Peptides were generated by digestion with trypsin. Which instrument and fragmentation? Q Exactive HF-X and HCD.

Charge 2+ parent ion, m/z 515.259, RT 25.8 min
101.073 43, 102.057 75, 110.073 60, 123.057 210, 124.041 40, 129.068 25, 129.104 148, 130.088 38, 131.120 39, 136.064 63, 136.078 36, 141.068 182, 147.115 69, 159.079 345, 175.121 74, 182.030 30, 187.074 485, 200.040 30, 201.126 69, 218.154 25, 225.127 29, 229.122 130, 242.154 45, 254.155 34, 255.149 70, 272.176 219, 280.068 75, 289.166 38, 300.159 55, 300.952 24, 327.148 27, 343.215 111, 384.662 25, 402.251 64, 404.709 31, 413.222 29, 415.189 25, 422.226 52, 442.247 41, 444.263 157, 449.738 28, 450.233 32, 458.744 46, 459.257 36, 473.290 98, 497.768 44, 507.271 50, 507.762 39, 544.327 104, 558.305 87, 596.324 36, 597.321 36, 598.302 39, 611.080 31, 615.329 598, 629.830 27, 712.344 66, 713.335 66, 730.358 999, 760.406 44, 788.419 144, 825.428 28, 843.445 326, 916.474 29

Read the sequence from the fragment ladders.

A precursor at m/z 515.259 with charge 2+ means a neutral mass of 1028.503 Da.

With water plus a proton (19.018) as the starting point, the y ladder from the C-terminus reads:
y1 175.121: +156.103 = R
y2 272.176: +97.055 = P
y3 343.215: +71.039 = A
y4 444.263: +101.048 = T
y5 558.305: +114.042 = N
y6 615.329: +57.024 = G
y7 730.358: +115.029 = D
y8 843.445: +113.087 = L/I
Intact peptide (MH+) less the final y ion: 186.07 = a gap (could be W, or A + D, or E + G, in either order)

We read the b series from the N-terminus, starting from a proton (1.007):
b? 187.074: +186.067 = a gap (could be W, or A + D, or E + G, in either order)
b? 300.159: +113.085 = L/I
b? 415.189: +115.030 = D

That gives [gap 186.067]LDGNTAPR; these steps do not settle the rest. L is written for L/I.

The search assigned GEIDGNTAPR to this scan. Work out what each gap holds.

Gap 186.067 -> GE (186.064)
Its calculated mass is 1028.489 Da, and the precursor gives 1028.503.

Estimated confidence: confident
Ion assignments: 102.06 imm E | 159.08 a2 | 175.12 y1 | 187.07 b2 | 201.13 internal-ID-CO | 229.12 internal-ID | 255.15 y2-NH3 | 272.18 y2 | 300.16 b3 | 343.22 y3 | 413.22 y8-H2O²⁺ | 415.19 b4 | 422.23 y8²⁺ | 444.26 y4 | 558.31 y5 | 597.32 y6-H2O | 598.30 y6-NH3 | 615.33 y6 | 712.34 y7-H2O | 713.34 y7-NH3 | 730.36 y7 | 825.43 y8-H2O | 843.45 y8